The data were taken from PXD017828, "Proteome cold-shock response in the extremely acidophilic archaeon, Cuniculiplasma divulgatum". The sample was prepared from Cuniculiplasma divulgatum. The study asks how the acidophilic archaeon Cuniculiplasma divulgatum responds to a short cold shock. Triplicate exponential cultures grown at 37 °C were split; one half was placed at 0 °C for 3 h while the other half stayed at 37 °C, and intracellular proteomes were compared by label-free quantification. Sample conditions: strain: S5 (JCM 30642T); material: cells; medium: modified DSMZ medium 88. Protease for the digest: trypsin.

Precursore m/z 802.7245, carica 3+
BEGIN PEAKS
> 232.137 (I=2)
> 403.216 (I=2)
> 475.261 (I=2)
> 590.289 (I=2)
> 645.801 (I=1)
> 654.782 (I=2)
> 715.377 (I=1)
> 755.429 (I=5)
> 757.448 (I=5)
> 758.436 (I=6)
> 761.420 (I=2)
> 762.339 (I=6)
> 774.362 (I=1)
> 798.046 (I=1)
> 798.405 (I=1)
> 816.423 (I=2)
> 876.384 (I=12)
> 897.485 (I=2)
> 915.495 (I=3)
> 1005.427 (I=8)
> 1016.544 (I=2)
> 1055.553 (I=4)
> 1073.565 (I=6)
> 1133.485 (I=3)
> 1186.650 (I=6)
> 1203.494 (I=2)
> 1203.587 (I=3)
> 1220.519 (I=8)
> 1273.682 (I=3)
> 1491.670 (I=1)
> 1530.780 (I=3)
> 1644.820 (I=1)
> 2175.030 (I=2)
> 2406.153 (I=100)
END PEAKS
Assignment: ITSHYLTVTGLSQENGDDGSVGR
Confidence in the match: firm
Modifications: none | Molecular formula: C100H160N30O39 | Calculated mass: 2405.1459 Da | Error: +2.4 ppm | Explained intensity: 88% | Cleavages seen: 13 of 22 | Protein's organism: Cuniculiplasma divulgatum | Neutral mass: 2405.152 Da | Order not shown by the fragments: I1-L6, G16-D17, G19-V21, G22-R23
Assignments: 232.137 -> y2; 475.261 -> y5; 590.289 -> y6; 715.377 -> b6; 762.339 -> y8; 816.423 -> b7; 876.384 -> y9; 897.485 -> b8-H2O; 915.495 -> b8; 1005.427 -> y10; 1016.544 -> b9; 1055.553 -> b10-H2O; 1073.565 -> b10; 1133.485 -> y11; 1186.650 -> b11; 1203.494 -> y12-NH3; 1203.587 -> parent²⁺; 1220.519 -> y12; 1273.682 -> b12; 1491.670 -> y15; 1530.780 -> b14; 1644.820 -> b15; 2175.030 -> b21; 2406.153 -> parent